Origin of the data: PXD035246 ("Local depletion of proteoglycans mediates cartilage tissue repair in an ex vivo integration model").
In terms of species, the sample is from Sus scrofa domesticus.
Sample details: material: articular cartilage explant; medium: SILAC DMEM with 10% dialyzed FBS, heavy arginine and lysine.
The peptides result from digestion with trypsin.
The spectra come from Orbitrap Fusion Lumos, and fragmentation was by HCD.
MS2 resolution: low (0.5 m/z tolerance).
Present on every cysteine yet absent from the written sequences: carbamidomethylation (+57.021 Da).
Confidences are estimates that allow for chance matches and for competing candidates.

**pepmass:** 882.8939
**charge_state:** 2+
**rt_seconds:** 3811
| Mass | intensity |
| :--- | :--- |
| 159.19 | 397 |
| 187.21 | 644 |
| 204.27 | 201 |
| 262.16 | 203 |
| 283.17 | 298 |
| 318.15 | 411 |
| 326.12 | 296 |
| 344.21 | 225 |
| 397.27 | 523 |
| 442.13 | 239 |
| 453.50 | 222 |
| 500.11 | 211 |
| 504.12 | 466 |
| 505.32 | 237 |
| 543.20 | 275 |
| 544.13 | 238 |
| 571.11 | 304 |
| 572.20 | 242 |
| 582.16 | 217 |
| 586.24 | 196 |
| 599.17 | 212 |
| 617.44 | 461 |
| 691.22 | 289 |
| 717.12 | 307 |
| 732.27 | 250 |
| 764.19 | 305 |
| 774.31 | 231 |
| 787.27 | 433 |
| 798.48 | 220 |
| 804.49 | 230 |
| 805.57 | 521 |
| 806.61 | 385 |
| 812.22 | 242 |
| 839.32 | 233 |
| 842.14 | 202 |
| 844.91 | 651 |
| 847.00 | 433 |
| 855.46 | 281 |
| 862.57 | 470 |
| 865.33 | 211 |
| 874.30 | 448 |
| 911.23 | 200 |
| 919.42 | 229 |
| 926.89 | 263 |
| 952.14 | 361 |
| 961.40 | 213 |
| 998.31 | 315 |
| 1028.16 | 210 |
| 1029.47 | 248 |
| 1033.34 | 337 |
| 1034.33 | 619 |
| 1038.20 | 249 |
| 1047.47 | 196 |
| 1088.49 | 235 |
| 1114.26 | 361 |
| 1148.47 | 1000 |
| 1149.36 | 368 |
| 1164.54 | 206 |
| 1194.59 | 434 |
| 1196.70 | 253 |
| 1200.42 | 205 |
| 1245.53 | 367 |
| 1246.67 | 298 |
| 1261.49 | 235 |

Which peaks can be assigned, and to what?
m/z 283.17: y2 +QK[Label:13C(6)15N(2)]
m/z 397.27: y3 +N
m/z 691.22: y5 +FF
m/z 805.57: y6 +N
m/z 1033.34: y8 +DL
m/z 1148.47: y9 +D
m/z 1261.49: y10 +L
m/z 187.21: b2 +DA
m/z 504.12: b5 +SDD
m/z 617.44: b6 +L
m/z 732.27: b7 +D
m/z 787.27: y6-18
m/z 599.17: b6-18
m/z 159.19: a2
m/z 874.30: precursor-18^2+
m/z 1149.36: y9 M+1

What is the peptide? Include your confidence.
DASDDLDDLNFFNQK[Label:13C(6)15N(2)] [0.99]

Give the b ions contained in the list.
b2, b5, b6 and b7.

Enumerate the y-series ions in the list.
y2, y3, y5, y6, y8, y9 and y10.